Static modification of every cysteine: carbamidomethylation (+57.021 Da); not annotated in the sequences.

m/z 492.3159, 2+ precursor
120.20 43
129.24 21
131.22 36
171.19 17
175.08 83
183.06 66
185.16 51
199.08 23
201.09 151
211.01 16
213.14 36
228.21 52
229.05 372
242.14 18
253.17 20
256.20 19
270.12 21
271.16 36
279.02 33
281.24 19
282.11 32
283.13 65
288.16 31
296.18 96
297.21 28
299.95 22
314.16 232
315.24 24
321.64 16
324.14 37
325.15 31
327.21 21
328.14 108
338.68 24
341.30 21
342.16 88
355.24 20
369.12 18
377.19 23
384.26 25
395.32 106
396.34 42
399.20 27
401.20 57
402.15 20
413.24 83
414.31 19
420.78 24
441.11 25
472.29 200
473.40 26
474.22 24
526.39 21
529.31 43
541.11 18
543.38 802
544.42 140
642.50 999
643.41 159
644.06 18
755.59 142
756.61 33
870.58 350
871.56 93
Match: LN[Deamidated]LVAALIR (prob. 0.99)
Modified residues: deamidation on N2; Monoisotopic mass: 982.6175 Da; Protein match: Large ribosomal subunit protein uL22 (rplV, A9W4Q6); Position in protein: 29-37; Taxon: Methylorubrum extorquens; Neutral mass: 982.617 Da
Fragment annotation:
120.20 43 ?
129.24 21 ?
131.22 36 ?
171.19 17 ?
175.08 83 y1
183.06 66 ?
185.16 51 ?
199.08 23 ?
201.09 151 a2
211.01 16 ?
213.14 36 ?
228.21 52 ?
229.05 372 b2
242.14 18 ?
253.17 20 ?
256.20 19 ?
270.12 21 y2-H2O
271.16 36 y2-NH3
279.02 33 ?
281.24 19 ?
282.11 32 ?
283.13 65 ?
288.16 31 y2
296.18 96 ?
297.21 28 ?
299.95 22 ?
314.16 232 a3
315.24 24 ?
321.64 16 ?
324.14 37 b3-H2O
325.15 31 ?
327.21 21 ?
328.14 108 ?
338.68 24 ?
341.30 21 ?
342.16 88 b3
355.24 20 ?
369.12 18 ?
377.19 23 ?
384.26 25 y3-NH3
395.32 106 ?
396.34 42 ?
399.20 27 ?
401.20 57 y3
402.15 20 y3 13C
413.24 83 a4
414.31 19 ?
420.78 24 ?
441.11 25 b4
472.29 200 y4
473.40 26 y4 13C
474.22 24 ?
526.39 21 y5-NH3
529.31 43 ?
541.11 18 ?
543.38 802 y5
544.42 140 y5 13C
642.50 999 y6
643.41 159 y6 13C
644.06 18 ?
755.59 142 y7
756.61 33 y7 13C
870.58 350 y8
871.56 93 y8 13C

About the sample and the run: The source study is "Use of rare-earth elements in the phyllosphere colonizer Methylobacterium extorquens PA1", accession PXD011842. The material is from Methylorubrum extorquens PA1. Proteins were digested with trypsin. The peptide ions were fragmented by HCD; the mass spectrometer was Orbitrap Fusion. MS2 resolution: low (0.5 m/z tolerance).